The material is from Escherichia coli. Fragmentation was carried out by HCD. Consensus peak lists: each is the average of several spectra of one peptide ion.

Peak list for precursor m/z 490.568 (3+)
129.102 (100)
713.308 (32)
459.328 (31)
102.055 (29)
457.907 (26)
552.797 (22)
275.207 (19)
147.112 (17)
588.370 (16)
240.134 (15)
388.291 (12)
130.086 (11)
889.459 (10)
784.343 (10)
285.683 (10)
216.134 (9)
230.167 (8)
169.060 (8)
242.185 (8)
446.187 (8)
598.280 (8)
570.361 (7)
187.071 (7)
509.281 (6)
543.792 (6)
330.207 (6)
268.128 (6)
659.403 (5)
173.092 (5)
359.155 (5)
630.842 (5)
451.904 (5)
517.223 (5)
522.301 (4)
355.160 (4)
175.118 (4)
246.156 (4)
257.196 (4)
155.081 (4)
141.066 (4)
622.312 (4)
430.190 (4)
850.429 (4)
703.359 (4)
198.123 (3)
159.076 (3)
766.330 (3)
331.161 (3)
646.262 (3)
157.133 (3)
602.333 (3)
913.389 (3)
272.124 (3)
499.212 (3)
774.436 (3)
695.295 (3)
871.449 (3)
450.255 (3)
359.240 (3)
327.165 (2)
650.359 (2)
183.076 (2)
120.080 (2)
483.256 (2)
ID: E[+79.9663]GVSKDDAEALKK [99%]
Modified residues: phosphorylation on E1; Chemical formula: C58H101N16O26P; Theoretical neutral mass: 1468.6811 Da; Explained intensity: 66%; Cleavages seen: 12 of 12; Protein match: Large ribosomal subunit protein bL12 (rplL, P0A7K2)
Assigned peaks: 147.11 y1 +K | 275.21 y2 +K | 388.29 y3 +L | 459.33 y4 +A | 230.17 y4++ | 588.37 y5 +E | 659.40 y6 +A | 330.21 y6++ | 774.44 y7 +D | 889.46 y8 +D | 509.28 y9++ +K | 552.80 y10++ +S | 602.33 y11++ +V | 630.84 y12++ +G | 129.10 y1-H2O | 130.09 y1-NH3 | 257.20 y2-H2O | 570.36 y5-H2O | 285.68 y5-H2O++ | 871.45 y8-H2O | 543.79 y10-H2O++ | 457.91 parent-H3PO4+++ | 272.12 internal AEA | 331.16 internal SKD | 359.16 internal KDD | 430.19 internal KDDA | 446.19 internal SKDD | 102.06 immonium E